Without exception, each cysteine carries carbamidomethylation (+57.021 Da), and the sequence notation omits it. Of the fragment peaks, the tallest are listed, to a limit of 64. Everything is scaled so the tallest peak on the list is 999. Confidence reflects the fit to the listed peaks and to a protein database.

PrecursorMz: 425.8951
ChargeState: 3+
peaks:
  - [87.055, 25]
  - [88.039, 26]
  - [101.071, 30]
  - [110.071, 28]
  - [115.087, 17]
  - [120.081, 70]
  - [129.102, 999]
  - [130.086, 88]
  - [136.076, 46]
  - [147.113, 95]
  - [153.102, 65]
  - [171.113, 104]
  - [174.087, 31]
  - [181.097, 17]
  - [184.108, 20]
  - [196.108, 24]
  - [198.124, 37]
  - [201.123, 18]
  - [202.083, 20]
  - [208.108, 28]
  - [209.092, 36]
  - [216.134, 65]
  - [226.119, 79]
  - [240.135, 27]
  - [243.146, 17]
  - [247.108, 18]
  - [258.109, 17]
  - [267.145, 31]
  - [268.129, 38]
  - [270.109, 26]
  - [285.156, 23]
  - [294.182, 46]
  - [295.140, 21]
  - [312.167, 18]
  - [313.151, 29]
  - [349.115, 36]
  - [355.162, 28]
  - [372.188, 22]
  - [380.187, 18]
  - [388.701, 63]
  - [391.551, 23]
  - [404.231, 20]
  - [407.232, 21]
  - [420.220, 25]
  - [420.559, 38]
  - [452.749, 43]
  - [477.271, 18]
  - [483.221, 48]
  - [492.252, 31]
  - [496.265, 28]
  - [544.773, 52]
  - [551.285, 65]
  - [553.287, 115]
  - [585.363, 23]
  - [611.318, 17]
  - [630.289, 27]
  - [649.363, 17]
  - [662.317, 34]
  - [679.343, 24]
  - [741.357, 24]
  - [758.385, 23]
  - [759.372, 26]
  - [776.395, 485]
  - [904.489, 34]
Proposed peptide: [Acetyl]-KNSKPQEQFK
Posterior probability: 99%
Modifications: acetylation on the N-terminus; Molecular formula: C56H90N16O18; Theoretical neutral mass: 1274.6619 Da; Mass error: +1.2 ppm; Explained intensity: 81%; Neutral mass: 1274.663 Da; Order not shown by the fragments: E7-Q8
Peak assignments: {"N immonium": 87.055, "Q immonium": 101.071, "F immonium": 120.081, "y1-H2O": 129.102, "y1-NH3": 130.086, "y1": 147.113, "b1": 171.113, "internal-NS-CO": 174.087, "internal-PQ-CO": 198.124, "internal-NS": 202.083, "internal-SK": 216.134, "internal-PQ": 226.119, "internal-QE": 258.109, "b2-H2O": 267.145, "b2-NH3": 268.129, "b2": 285.156, "y2": 294.182, "b3-NH3": 355.162, "b3": 372.188, "y6-NH3²⁺": 380.187, "y6²⁺": 388.701, "y3-H2O": 404.231, "precursor-NH3³⁺": 420.220, "precursor-NH3³⁺ isotope": 420.559, "y7²⁺": 452.749, "internal-PQEQ": 483.221, "y8²⁺": 496.265, "y9-NH3²⁺": 544.773, "y4": 551.285, "y9²⁺": 553.287, "internal-PQEQF": 630.289, "y5-NH3": 662.317, "y5": 679.343, "y6-H2O": 758.385, "y6-NH3": 759.372, "y6": 776.395, "y7": 904.489}

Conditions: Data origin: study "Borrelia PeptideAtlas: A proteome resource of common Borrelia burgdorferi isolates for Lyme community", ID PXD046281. Species: Borreliella burgdorferi. Experimental condition: run type: fraction series; strain: B31-5A4; extract: total proteome, high pH reversed-phase fractionation; fraction: fraction 13.